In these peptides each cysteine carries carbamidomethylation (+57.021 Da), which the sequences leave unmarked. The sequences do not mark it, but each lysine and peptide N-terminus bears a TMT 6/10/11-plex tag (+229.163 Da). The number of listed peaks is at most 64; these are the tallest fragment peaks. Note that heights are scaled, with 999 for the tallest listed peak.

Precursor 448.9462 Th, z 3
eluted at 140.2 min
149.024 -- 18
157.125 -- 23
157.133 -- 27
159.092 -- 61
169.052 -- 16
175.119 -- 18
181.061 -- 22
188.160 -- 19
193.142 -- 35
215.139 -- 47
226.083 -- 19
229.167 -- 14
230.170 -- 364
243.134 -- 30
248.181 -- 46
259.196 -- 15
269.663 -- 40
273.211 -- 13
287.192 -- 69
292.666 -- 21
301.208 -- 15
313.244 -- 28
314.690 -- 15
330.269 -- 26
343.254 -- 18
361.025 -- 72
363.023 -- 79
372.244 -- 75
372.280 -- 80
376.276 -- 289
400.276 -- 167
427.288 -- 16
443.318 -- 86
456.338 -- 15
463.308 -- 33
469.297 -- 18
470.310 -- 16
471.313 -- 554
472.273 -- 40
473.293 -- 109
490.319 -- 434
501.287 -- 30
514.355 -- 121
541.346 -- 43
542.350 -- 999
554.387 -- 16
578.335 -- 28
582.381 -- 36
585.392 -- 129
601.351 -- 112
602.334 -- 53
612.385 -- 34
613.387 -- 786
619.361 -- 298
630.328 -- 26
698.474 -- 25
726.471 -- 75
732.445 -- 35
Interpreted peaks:
542.350 b4
613.387 b5
471.313 b3
490.319 y2
230.170 whole tag
619.361 y3
376.276 y1
400.276 b2
585.392 a5
514.355 a4
601.351 y3-H2O
473.293 y2-NH3
443.318 a3
372.280 a2
726.471 b6
287.192 b1
602.334 y3-NH3
215.139 internal-LE-CO
732.445 y4
243.134 internal-LE
698.474 a6
259.196 a1
Best hit: GLAAALENK
Probability: 99%
Mods: only the fixed ones
Elemental formula: C54[13C]8H107N13[15N]2O17
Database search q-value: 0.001
Precursor neutral mass: 1343.817 Da
Order taken from the database: none

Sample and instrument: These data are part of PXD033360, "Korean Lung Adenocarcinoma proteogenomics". Sample: Homo sapiens. Recorded for this sample: material: lung tissue; clinical group: never-smoker lung adenocarcinoma without EGFR or ALK alteration; extract: tryptic peptides, high-pH reversed-phase fraction, global proteome; fraction: 11. The peptides result from digestion with trypsin. The peptide ions were fragmented by HCD; the mass spectrometer was Q Exactive.